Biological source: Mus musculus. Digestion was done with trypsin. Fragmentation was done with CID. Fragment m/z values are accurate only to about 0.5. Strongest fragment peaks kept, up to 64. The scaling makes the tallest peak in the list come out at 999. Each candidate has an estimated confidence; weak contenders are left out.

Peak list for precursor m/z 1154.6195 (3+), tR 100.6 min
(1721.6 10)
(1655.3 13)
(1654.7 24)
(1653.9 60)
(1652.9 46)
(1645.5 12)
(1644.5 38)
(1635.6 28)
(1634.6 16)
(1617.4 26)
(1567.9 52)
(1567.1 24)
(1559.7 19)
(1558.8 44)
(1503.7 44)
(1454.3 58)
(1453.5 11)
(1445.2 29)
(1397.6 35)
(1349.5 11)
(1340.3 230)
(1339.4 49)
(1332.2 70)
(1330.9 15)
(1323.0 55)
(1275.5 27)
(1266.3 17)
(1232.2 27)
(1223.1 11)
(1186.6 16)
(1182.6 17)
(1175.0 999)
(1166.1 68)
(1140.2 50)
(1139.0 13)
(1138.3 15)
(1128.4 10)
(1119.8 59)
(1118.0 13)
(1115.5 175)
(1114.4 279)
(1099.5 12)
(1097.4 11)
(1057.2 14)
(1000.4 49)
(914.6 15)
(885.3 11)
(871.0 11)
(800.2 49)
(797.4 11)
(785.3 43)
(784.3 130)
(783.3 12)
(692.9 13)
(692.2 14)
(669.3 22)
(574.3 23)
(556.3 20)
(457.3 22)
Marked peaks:
* 556.3 = b3+
* 574.3 = y5+
* 669.3 = b4+
* 784.3 = b5+
* 785.3 = b5+ iso1
* 800.2 = y7+
* 1000.4 = y9+
* 1114.4 = b8+
* 1115.5 = b8+ iso1
* 1175.0 = y21++
* 1339.4 = y24++
* 1567.1 = y28++
* 1644.5 = b28++
Peptide: [TMT6plex]-VQVLDTNDLRPLFSPTSYSVSLPENTAIR (99%)
Modified residues: a TMT 6/10/11-plex tag on the N-terminus
Elemental formula: C151[13C]4H250N39[15N]O49
Calculated monoisotopic mass: 3460.8405 Da
Error: -1.1 ppm
Intensity explained: 58%
Bond coverage: 9 of 28
Protein match: FAT atypical cadherin 1 (Fat1, A0A1L1SQU7)
Residues: 138-166
Protein's organism: Mus musculus
Neutral mass: 3460.837 Da